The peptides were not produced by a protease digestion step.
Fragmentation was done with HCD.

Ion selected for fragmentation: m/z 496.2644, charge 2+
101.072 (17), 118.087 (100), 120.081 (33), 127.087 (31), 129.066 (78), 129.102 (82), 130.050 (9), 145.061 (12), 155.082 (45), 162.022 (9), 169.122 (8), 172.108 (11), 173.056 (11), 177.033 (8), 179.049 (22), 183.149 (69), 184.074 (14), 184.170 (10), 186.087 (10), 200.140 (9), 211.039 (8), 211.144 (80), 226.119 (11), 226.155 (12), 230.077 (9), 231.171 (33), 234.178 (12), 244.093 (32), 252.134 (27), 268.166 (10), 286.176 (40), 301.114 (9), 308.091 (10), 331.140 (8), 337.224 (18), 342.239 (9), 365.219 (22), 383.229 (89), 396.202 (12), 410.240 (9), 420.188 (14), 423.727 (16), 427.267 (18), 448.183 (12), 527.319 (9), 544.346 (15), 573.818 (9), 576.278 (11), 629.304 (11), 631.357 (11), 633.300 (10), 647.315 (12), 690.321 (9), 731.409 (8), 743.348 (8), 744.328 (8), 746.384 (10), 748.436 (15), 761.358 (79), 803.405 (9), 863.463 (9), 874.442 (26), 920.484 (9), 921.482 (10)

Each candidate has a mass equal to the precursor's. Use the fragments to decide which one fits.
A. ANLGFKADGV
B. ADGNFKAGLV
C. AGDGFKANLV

AGDGFKANLV, labeled C.

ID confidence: 99%
Interpreted peaks:
y1	118.087
y2	231.171
y5	544.346
y7	748.436
y8	863.463
y9	920.484
b2	129.066
b3	244.093
b4	301.114
b5	448.183
b6	576.278
b7	647.315
b8	761.358
b9	874.442
y5-NH3	527.319
y7-NH3	731.409
b7-H2O	629.304
b8-H2O	743.348
b8-NH3	744.328
a2	101.072
a5	420.188
int GDG	230.077
int KANL	427.267
imm(F)	120.081
y9 M+1	921.482